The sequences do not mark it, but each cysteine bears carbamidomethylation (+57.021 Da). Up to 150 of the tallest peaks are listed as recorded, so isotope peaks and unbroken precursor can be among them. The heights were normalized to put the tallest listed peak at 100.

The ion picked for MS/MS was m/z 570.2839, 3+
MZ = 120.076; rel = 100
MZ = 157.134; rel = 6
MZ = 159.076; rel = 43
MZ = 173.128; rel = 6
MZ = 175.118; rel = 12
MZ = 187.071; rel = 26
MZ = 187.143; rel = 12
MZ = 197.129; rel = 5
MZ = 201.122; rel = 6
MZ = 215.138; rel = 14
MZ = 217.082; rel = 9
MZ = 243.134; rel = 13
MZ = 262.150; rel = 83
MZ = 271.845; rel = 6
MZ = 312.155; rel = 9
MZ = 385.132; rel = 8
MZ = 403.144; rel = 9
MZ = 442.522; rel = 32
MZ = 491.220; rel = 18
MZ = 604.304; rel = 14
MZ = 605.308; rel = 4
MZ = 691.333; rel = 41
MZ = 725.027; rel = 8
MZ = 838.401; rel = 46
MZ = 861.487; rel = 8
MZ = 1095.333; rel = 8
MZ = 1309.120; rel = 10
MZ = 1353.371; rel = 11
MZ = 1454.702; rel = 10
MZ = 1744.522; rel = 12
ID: DADTIEIIFSINDSR (99%)
Molecular formula: C73H117N19O28
Mass error: -1.0 ppm
Matched intensity: 63%
Bonds covered: 8 of 14
Protein: Uncharacterized protein (HMPREF9195_00544, A0AA87NTT5)
Order not shown by the fragments: D1-A2, D3-T4, I5-I8, N12-D13
Interpreted peaks:
175.118,y1
262.150,y2
491.220,y4
604.304,y5
691.333,y6
838.401,y7
187.071,b2
403.144,b4
385.132,b4-18
159.076,a2
173.128,int. SI-28
187.143,int. TI-28
197.129,int. TI-18
201.122,int. SI
215.138,int. TI
217.082,int. DT
243.134,int. IE
605.308,y5 13C

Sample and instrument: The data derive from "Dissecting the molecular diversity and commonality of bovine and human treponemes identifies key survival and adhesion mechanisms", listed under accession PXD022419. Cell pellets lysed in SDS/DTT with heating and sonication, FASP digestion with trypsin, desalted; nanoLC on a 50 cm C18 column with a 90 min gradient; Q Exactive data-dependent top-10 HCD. The sample: material: cell pellet. The digesting enzyme was trypsin. Spectrometer: Q Exactive.